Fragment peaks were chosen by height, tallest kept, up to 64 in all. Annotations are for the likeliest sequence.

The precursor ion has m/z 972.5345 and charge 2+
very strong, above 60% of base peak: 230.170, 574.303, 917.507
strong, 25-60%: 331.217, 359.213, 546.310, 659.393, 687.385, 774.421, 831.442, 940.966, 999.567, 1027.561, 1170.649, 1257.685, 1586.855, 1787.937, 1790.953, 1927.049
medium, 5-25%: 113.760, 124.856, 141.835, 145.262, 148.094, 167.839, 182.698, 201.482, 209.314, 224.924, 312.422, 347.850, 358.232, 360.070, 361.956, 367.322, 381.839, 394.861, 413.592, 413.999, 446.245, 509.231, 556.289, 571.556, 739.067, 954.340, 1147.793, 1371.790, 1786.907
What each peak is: 917.507 is y9 | 1170.649 is y12 +GPV | 1257.685 is y13 +S | 359.213 is b1 +[+229.1629]-E | 446.245 is b2 +S | 574.303 is b3 +Q | 687.385 is b4 +I | 774.421 is b5 +S | 831.442 is b6 +G | 1027.561 is b8 +PV | 556.289 is b3-H2O | 331.217 is a1 | 546.310 is a3 | 659.393 is a4 | 999.567 is a8 | 230.170 is cleaved tag
Candidate: [+229.1629]-ESQISGPVPGTVTVTSR 0.90
Chemical formula: C80[13C]4H143N22[15N]O29
Monoisotopic mass: 1943.0527 Da
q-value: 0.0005
From protein: Nectin cell adhesion molecule 2 (NECTIN2, A0A8I3N026)
Species: Canis lupus

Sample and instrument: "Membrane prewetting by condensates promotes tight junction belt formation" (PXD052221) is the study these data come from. The material is from Canis lupus familiaris. Time-resolved APEX2 proximity proteomics of ZO-1 in MDCK-II cells after a calcium switch, to follow how tight junction composition changes during belt assembly. Samples are compared with the calcium-depleted state (time zero) using TMT10plex labelling. Protease used: trypsin. Which instrument? Orbitrap Fusion Lumos.